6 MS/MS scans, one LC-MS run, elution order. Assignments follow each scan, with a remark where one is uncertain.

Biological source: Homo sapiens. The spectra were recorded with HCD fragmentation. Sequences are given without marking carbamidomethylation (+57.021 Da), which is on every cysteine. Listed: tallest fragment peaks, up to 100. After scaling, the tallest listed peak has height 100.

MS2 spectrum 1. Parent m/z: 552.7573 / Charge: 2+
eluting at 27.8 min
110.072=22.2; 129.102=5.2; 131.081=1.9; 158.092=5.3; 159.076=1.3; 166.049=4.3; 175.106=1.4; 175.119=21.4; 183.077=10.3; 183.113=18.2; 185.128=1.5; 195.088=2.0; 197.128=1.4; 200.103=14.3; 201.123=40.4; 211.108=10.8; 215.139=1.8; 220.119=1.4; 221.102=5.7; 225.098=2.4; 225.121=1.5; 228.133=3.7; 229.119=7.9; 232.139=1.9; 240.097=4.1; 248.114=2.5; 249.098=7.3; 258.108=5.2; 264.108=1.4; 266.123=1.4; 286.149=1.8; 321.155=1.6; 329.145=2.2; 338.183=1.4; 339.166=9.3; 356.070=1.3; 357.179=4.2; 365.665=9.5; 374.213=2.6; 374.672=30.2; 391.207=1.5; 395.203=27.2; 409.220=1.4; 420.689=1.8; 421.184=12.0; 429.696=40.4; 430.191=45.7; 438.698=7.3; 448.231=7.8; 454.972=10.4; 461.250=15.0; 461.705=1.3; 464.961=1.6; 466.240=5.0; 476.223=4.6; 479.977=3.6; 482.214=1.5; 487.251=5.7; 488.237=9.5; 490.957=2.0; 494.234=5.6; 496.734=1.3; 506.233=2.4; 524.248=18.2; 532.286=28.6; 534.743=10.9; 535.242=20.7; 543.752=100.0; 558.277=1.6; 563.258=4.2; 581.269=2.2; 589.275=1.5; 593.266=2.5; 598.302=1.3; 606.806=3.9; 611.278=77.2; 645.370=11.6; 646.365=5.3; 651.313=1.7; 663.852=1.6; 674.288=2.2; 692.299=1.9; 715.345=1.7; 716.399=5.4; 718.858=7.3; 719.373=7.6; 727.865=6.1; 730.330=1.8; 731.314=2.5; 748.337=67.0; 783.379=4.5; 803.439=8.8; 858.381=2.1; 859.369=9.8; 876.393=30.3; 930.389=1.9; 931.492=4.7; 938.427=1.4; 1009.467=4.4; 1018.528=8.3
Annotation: y1 (175.119), y2 (338.183), y3 (395.203), y4 (524.248), y5 (611.278), y6 (748.337), y6^2 (374.672), y7 (876.393), y7^2 (438.698), y8^2 (488.237), b2 (229.119), b3 (357.179), b4 (494.234), b5 (581.269), b8 (930.389), y1-NH3 (158.092), y2-NH3 (321.155), y4-H2O (506.233), y5-H2O (593.266), y6-H2O (730.330), y6-NH3 (731.314), y6-H2O^2 (365.665), y7-H2O (858.381), y7-NH3 (859.369), y7-H2O^2 (429.696), y7-NH3^2 (430.191), b2-H2O (211.108), b3-H2O (339.166), b4-H2O (476.223), b5-H2O (563.258), b6-H2O (692.299), a2 (201.123), a4 (466.240), parent-H2O^2 (543.752), internal HS (225.098), internal VQ (228.133), internal QH (266.123), H immonium (110.072)
First choice: EVQHSEGYR
Certainty: secure

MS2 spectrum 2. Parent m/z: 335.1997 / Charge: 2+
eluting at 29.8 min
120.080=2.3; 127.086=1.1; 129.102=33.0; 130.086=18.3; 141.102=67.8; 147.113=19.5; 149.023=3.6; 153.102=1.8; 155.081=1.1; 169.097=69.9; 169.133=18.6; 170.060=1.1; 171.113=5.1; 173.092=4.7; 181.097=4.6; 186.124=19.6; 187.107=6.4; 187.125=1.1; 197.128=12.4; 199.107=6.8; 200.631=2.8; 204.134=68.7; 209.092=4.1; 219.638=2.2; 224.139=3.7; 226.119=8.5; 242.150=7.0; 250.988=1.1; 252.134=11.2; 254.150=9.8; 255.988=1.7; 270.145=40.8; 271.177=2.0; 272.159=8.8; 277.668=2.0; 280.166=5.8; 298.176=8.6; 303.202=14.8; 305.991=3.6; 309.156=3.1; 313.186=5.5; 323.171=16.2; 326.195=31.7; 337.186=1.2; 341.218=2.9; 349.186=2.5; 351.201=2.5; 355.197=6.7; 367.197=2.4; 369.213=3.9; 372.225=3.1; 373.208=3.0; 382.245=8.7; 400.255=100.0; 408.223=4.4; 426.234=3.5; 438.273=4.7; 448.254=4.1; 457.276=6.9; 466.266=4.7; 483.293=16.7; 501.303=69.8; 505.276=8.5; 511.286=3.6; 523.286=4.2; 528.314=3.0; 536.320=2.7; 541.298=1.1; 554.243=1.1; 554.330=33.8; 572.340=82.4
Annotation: y1 (147.113), y2 (204.134), y3 (303.202), y4 (400.255), y4^2 (200.631), y5 (501.303), y6 (572.340), b2 (169.097), b3 (270.145), b4 (367.197), b5 (466.266), b6 (523.286), y1-H2O (129.102), y1-NH3 (130.086), y2-H2O (186.124), y2-NH3 (187.107), y4-H2O (382.245), y5-H2O (483.293), y6-H2O (554.330), y6-H2O^2 (277.668), b3-H2O (252.134), b4-H2O (349.186), b5-H2O (448.254), b6-H2O (505.276), a2 (141.102), a3 (242.150), a5 (438.273), parent-H2O^2 (326.195), internal AT-H2O (155.081), internal PV-CO (169.133), internal TP-CO (171.113), internal AT (173.092), internal TP-H2O (181.097), internal PV (197.128), internal TP (199.107), internal PVG (254.150), internal TPV-H2O (280.166), internal TPV (298.176), internal TPVG (355.197), internal ATPV (369.213), y2-H2O isotope (187.125)
First choice: PATPVGK
Certainty: secure

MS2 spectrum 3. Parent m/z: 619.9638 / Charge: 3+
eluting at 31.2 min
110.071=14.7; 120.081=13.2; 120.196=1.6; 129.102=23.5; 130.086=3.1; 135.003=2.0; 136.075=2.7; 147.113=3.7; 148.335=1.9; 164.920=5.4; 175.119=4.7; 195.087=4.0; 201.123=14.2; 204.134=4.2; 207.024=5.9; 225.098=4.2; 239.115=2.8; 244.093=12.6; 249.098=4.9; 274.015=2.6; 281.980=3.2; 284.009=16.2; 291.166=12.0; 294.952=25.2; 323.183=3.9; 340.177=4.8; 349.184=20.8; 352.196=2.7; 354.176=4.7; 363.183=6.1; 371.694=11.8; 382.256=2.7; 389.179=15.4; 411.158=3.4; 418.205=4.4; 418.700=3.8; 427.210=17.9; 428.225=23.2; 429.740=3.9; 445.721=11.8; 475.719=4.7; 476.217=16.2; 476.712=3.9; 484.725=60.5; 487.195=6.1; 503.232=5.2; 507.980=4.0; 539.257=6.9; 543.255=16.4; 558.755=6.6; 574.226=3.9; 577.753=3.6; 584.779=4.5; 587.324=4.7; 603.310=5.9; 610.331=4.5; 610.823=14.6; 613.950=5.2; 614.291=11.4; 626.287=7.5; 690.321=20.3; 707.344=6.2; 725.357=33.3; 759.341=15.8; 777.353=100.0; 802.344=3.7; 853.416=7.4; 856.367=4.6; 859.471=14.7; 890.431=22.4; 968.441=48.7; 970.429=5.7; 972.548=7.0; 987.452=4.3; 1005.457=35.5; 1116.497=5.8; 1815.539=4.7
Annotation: y1 (147.113), y2 (204.134), y3 (291.166), y4 (428.225), y5 (543.255), y6 (690.321), y7 (777.353), y7^2 (389.179), y8 (890.431), y8^2 (445.721), y9 (1005.457), y9^2 (503.232), b3 (323.183), b5 (539.257), b6 (626.287), b7 (725.357), b7^2 (363.183), b8 (853.416), b8^2 (427.210), b9 (968.441), b9^2 (484.725), b11^2 (584.779), y1-H2O (129.102), y1-NH3 (130.086), y7-H2O (759.341), y9-H2O (987.452), y10-NH3 (1116.497), y10-NH3^2 (558.755), b7-H2O (707.344), b7-H2O^2 (354.176), b8-H2O^2 (418.205), b8-NH3^2 (418.700), b9-H2O^2 (475.719), b9-NH3^2 (476.217), parent-NH3^3 (614.291), internal GH (195.087), internal IS (201.123), internal HS (225.098), internal HT (239.115), internal QD (244.093), internal SFDH (487.195), H immonium (110.071), F immonium (120.081)
First choice: KGHTDSVQDISFDHSGK
Certainty: secure

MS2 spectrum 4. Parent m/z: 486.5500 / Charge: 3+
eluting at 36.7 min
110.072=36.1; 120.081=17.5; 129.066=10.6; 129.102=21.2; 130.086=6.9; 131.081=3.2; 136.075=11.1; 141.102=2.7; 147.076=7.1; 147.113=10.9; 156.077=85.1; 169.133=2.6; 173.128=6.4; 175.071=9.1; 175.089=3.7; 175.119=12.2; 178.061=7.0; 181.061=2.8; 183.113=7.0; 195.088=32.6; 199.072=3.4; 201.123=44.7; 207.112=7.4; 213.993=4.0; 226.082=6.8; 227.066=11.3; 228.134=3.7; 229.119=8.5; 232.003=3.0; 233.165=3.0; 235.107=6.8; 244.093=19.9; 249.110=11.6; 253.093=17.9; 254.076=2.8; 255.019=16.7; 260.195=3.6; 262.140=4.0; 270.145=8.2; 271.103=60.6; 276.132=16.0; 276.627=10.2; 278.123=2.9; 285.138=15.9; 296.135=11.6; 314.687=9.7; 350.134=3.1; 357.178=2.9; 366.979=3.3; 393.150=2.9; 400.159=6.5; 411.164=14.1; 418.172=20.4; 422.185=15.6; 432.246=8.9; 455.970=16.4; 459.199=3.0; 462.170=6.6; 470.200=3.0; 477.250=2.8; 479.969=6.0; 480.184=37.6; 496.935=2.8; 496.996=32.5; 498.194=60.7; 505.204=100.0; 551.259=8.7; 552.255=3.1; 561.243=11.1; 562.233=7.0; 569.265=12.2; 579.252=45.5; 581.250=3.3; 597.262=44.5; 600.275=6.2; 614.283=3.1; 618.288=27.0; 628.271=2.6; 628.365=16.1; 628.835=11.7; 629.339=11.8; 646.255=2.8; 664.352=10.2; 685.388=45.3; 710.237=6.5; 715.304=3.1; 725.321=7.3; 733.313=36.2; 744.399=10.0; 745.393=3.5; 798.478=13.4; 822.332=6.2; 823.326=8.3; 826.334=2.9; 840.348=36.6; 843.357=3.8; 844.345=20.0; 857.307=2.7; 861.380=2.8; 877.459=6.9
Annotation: y1 (156.077), y2 (271.103), y3 (418.172), y4 (505.204), y5 (618.288), y6 (733.313), y7 (861.380), b2 (195.088), b3 (296.135), b4 (411.164), b5 (498.194), b6 (597.262), b7 (725.321), b8 (840.348), y2-H2O (253.093), y3-H2O (400.159), y5-H2O (600.275), y6-H2O (715.304), y7-H2O (843.357), y7-NH3 (844.345), y7-H2O^2 (422.185), b3-H2O (278.123), b4-H2O (393.150), b5-H2O (480.184), b6-H2O (579.252), b8-H2O (822.332), b8-NH3 (823.326), a5 (470.200), a6 (569.265), internal IS-CO (173.128), internal IS-H2O (183.113), internal IS (201.123), internal SF-CO (207.112), internal VQ (228.134), internal DI (229.119), internal SF (235.107), internal QD (244.093), internal SFD (350.134), internal QDI (357.178), H immonium (110.072), F immonium (120.081)
First choice: GHTDSVQDISFDH
Certainty: secure

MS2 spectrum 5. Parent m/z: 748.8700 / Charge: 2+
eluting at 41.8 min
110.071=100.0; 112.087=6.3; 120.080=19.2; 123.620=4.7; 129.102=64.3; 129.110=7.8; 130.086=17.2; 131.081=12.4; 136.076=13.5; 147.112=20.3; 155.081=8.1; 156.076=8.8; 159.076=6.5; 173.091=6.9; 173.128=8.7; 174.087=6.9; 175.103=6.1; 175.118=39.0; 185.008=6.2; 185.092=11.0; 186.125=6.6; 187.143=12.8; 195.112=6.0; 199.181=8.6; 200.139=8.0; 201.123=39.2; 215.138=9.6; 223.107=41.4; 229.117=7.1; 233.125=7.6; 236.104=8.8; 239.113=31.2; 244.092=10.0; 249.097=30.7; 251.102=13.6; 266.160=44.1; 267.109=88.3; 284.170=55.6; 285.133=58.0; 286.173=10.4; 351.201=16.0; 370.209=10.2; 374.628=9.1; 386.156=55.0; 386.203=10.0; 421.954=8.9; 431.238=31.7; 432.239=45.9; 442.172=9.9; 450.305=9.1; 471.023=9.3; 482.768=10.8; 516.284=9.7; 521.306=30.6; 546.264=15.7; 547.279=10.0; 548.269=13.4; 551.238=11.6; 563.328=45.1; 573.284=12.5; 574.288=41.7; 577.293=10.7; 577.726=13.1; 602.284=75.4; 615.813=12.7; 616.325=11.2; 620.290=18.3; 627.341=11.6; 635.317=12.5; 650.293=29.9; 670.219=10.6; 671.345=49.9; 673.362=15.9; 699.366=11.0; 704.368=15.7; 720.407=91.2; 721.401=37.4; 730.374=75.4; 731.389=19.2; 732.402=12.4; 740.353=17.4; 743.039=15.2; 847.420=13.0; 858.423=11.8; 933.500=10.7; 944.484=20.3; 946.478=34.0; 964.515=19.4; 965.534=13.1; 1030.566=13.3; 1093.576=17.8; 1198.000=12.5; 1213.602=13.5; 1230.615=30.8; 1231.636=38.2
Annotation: y1 (147.112), y2 (284.170), y3 (431.238), y4 (546.264), y7 (847.420), y8 (946.478), y9 (1093.576), y9^2 (547.279), y10 (1230.615), y10^2 (615.813), b2 (267.109), b4 (551.238), b5 (650.293), y1-H2O (129.102), y1-NH3 (130.086), y2-H2O (266.160), y10-NH3 (1213.602), y11-H2O^2 (671.345), b2-H2O (249.097), b3-H2O (386.156), a2 (239.113), parent-NH3^2 (740.353), H immonium (110.071), F immonium (120.080)
First choice: HEHFVTSLDFHK
Certainty: secure

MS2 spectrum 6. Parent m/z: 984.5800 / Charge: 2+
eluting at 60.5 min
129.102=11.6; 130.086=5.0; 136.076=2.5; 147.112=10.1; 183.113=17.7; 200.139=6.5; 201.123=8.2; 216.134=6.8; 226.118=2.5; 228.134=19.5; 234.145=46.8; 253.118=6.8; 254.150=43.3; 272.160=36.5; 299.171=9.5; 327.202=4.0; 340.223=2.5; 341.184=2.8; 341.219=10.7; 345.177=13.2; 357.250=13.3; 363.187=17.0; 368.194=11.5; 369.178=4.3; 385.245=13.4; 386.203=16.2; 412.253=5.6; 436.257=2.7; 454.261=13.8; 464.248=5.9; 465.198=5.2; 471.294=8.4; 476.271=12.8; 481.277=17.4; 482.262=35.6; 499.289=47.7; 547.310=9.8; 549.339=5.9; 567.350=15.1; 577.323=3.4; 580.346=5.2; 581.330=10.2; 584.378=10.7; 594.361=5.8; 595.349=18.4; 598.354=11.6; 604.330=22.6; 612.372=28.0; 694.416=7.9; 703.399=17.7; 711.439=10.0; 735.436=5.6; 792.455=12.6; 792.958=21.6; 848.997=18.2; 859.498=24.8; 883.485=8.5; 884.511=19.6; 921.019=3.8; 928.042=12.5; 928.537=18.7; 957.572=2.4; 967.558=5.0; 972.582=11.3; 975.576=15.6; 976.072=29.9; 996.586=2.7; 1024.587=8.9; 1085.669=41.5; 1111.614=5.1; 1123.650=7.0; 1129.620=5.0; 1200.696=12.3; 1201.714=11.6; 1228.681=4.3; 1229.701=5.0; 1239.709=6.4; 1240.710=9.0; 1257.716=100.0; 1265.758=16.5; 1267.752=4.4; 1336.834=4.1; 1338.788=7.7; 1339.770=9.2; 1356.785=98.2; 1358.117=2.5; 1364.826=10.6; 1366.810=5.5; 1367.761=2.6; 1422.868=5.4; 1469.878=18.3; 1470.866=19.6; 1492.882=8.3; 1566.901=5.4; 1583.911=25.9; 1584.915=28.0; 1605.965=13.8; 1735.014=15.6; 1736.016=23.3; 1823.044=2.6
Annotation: y7 (703.399), y8 (859.498), y9 (972.582), y10 (1085.669), y11 (1200.696), y12 (1257.716), y13 (1356.785), y14 (1469.878), y14^2 (735.436), y15 (1583.911), y15^2 (792.455), y16^2 (848.997), y18^2 (928.042), b2 (201.123), b3 (272.160), b4 (385.245), b5 (499.289), b6 (612.372), b7 (711.439), b9 (883.485), b12 (1265.758), y12-H2O (1239.709), y13-NH3 (1339.770), b2-H2O (183.113), b3-H2O (254.150), b5-H2O (481.277), b5-NH3 (482.262), b6-H2O (594.361), b6-NH3 (595.349), b7-NH3 (694.416), a4 (357.250), a5 (471.294), a6 (584.378), parent-H2O^2 (975.576), parent-NH3^2 (976.072), internal LN-CO (200.139), internal LN (228.134), internal ALN (299.171), internal NIV (327.202), internal LNI (341.219), internal SALN (386.203), internal ALNI (412.253), y15^2 isotope (792.958), y18^2 isotope (928.537), y12-H2O isotope (1240.710), y15 isotope (1584.915)
First choice: ISALNIVGDLLRKVGALES
Certainty: favoured
Could also be: ISALNIVGDLLRVKGALES (outside chance)
The peaks leave doubt about the order of one residue pair.